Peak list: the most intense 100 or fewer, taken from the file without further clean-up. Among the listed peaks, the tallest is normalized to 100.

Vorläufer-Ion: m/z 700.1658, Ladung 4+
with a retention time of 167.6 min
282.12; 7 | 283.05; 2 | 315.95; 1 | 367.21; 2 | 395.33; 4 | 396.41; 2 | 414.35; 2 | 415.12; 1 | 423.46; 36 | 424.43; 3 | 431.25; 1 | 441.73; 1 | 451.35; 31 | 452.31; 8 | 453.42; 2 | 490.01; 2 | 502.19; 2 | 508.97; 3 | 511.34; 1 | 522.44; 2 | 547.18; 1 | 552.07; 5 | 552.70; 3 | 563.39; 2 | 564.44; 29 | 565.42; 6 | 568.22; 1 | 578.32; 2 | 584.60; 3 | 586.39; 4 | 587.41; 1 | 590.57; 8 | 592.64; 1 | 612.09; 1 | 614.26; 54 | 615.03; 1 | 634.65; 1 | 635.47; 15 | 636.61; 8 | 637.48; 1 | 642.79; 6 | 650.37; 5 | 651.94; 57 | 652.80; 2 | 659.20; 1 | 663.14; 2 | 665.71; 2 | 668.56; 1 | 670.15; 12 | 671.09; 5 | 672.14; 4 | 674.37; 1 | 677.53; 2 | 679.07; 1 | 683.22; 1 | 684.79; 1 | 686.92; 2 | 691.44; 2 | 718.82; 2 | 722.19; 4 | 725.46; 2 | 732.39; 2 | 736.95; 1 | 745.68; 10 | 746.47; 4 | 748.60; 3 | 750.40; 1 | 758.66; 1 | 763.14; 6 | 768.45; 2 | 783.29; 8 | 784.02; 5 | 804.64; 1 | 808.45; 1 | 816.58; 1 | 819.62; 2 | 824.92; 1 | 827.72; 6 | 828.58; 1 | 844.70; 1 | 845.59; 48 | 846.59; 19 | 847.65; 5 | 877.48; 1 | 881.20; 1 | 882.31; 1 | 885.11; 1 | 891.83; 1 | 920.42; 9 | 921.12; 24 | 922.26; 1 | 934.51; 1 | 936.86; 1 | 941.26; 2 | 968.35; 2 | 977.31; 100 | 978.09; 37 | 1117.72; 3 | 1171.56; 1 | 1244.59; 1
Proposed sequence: [TMTpro]-LC[Carbamidomethyl]IQSK[TMTpro]WEDAIPLALK[TMTpro] 0.99
Formula: C110[13C]21H216N24[15N]6O33S; Calculated mass: 2796.6393 Da; Matched intensity: 48%; Backbone bonds with an ion: 9 of 15; Protein: Leukotriene A-4 hydrolase (LTA4H, P09960); Location: 542-557; Protein's organism: Homo sapiens; Order not fixed by the main ion series: L1-Q4, S5-K6, E8-A10
Peak assignments: 423.46: y5++ | 451.35: y1 | 452.31: y1 isotope | 564.44: y2 | 565.42: y2 isotope | 635.47: y3 | 636.61: y3 isotope | 670.15: b6++ | 748.60: y4 | 763.14: b7++ | 819.62: b4 | 845.59: y5 | 846.59: y5 isotope | 920.42: b10++ | 977.31: b11++ | 1117.72: b14++

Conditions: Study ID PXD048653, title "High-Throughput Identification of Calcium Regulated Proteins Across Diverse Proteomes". The sample under study is from Homo sapiens. Sample conditions: strain: HEK293T; material: cell lysate, soluble fraction after heating; treatment: thermal gradient 42-62 °C (PISA); fraction: 3. Digested with trypsin. Instrument: Orbitrap Eclipse (fragmentation by CID). MS2 resolution: low (0.5 m/z tolerance).